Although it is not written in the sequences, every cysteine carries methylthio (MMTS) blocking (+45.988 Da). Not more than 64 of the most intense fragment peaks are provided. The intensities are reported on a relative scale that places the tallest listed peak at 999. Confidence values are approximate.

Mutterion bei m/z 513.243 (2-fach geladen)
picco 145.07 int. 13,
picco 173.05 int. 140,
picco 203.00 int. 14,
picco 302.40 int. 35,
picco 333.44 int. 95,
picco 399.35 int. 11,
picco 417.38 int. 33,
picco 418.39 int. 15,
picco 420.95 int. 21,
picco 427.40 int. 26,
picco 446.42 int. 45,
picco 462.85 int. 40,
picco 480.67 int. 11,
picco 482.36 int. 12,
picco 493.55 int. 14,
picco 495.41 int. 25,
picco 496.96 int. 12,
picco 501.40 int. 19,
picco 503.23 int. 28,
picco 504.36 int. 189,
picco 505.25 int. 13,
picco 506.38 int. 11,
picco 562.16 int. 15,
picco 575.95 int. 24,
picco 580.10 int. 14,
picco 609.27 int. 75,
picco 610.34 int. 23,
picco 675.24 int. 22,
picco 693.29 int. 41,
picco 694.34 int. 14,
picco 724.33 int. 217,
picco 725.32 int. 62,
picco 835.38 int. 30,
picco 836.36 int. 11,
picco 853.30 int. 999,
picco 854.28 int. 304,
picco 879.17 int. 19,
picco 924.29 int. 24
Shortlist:
* TAEDYLGEK - very strong
Theoretical neutral mass: 1024.4713 Da | Intensity explained: 88% | Precursor neutral mass: 1024.471 Da | Residues whose order the peaks leave open: G7-K9
Ion assignments:
- 333.44: y3
- 446.42: y4
- 609.27: y5
- 724.33: y6
- 853.30: y7
- 427.40: y7 2+
- 924.29: y8
- 462.85: y8 2+
- 173.05: b2
- 417.38: b4
- 693.29: b6
- 835.38: y7-H2O
- 675.24: b6-H2O
- 504.36: parent-H2O 2+
- 610.34: y5 M+1
- 694.34: b6 M+1
- 725.32: y6 M+1
- 854.28: y7 M+1

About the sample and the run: Proteolysis: trypsin. Data acquired on LTQ Orbitrap Velos. MS2 resolution: low (0.5 m/z tolerance).